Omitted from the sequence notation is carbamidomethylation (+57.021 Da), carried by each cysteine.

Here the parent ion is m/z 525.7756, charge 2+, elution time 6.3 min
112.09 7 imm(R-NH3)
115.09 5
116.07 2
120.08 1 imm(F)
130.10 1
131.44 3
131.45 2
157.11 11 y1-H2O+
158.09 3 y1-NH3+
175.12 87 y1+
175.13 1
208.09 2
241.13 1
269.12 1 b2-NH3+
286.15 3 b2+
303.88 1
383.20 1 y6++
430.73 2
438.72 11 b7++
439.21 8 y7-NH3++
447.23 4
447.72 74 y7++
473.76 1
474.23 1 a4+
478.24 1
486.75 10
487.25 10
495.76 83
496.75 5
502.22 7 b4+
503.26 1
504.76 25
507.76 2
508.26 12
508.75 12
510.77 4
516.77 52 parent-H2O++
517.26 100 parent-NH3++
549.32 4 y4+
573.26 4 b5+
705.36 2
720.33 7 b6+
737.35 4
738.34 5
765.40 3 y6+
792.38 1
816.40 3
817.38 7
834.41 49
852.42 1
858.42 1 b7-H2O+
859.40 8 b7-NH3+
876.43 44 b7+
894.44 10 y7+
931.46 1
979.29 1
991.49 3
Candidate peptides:
1. RESEAFRR 99%
Mods: none; Molecular formula: C43H71N17O14; Cleavages seen: 6 of 7; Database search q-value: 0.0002; Source protein: Myomesin-1 (MYOM1, P52179); Measured neutral mass: 1049.537 Da

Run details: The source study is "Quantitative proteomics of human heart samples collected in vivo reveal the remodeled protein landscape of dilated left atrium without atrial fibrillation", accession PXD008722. The specimen is from Homo sapiens. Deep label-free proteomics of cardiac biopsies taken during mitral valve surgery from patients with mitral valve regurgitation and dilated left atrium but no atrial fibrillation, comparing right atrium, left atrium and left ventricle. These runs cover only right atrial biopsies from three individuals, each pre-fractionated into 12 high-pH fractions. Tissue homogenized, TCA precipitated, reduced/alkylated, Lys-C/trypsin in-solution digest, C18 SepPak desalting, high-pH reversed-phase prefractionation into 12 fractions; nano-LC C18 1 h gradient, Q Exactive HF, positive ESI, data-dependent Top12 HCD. Sample conditions: material: right atrium biopsy; clinical group: mitral valve regurgitation; fraction: 11. Digestion: trypsin. The technique used to fragment the peptides was HCD.